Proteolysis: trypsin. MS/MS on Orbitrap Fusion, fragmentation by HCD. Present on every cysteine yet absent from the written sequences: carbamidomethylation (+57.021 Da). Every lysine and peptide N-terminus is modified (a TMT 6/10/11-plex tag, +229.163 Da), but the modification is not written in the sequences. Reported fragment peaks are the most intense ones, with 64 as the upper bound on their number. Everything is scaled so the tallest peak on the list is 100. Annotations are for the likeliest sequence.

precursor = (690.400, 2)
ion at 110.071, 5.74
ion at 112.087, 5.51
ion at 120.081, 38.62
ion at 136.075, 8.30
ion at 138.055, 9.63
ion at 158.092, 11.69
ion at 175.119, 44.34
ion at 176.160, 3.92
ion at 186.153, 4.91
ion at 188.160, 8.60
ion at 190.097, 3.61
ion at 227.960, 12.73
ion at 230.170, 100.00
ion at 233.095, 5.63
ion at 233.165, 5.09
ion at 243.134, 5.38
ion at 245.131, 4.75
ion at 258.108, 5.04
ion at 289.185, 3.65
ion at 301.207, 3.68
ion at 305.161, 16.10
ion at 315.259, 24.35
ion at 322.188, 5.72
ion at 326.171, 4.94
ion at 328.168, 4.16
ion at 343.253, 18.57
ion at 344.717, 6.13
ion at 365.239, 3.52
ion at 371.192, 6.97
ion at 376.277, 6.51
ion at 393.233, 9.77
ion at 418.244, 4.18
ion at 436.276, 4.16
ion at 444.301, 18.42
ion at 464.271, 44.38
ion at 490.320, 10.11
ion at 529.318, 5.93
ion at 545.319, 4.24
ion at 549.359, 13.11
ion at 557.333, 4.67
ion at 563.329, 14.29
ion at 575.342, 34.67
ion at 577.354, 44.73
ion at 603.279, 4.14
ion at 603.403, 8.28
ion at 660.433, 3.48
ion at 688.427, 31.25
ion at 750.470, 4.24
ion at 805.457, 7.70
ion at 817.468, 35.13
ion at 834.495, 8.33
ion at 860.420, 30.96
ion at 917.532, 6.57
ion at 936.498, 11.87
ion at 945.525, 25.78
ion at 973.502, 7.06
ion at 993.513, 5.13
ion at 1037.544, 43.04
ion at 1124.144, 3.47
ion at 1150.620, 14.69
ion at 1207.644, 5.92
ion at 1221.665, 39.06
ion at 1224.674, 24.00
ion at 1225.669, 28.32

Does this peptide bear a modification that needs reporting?
No reportable modification.

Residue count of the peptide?
Its length is 9 residues.

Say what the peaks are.
112.09 = immonium R-17 | 120.08 = immonium F | 158.09 = y1-17 | 175.12 = y1 | 230.17 = intact tag | 233.10 = TM internal | 243.13 = LE internal | 245.13 = ML internal | 258.11 = EQ internal | 305.16 = y2-17 | 315.26 = a1 | 322.19 = y2 | 343.25 = b1 | 371.19 = LEQ internal | 418.24 = y3-17 | 444.30 = b2 | 545.32 = y4-18 | 557.33 = b3-18 | 563.33 = y4 | 575.34 = b3 | 660.43 = a4 | 688.43 = b4 | 805.46 = y6 | 817.47 = b5 | 917.53 = a6 | 936.50 = y7 | 945.53 = b6 | 1037.54 = y8

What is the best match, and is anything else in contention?
1) ITMLEQLFR | 99%

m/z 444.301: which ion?
m/z 444.301 corresponds to b2, i.e. the first 2 residues (IT), charge 1+.